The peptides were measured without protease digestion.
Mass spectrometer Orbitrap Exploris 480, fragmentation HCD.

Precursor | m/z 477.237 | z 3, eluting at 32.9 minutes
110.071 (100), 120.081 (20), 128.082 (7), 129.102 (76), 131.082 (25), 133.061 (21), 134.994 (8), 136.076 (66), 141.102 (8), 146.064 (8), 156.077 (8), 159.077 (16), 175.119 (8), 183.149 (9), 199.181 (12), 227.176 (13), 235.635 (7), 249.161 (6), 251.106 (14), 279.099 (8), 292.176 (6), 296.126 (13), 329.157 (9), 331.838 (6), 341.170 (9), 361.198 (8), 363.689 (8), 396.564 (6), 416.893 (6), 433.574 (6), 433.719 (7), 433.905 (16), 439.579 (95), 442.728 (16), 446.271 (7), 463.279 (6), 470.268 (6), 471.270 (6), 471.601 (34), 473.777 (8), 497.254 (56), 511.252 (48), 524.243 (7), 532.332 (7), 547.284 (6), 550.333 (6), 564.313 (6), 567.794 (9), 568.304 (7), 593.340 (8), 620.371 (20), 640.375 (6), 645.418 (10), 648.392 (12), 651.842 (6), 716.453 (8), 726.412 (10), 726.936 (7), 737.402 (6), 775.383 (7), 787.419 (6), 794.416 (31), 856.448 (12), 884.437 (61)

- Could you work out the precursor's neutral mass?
  1428.689 Da = 3 × (m/z − 1.00728).

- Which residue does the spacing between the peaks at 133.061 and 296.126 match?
  With a residue mass of 163.063, tyrosine (Y) matches the gap of 163.065.

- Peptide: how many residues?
  It contains 12 residues.

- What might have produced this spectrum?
  GFRHIDSAHLYN - very high

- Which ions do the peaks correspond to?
  H immonium (110.071), F immonium (120.081), y1 (133.061), Y immonium (136.076), y2-NH3 (279.099), y2 (296.126), b3 (361.198), b6(2+) (363.689), b8-H2O(2+) (433.719), b9(2+) (511.252), b10(2+) (567.794), a8 (856.448), b8 (884.437)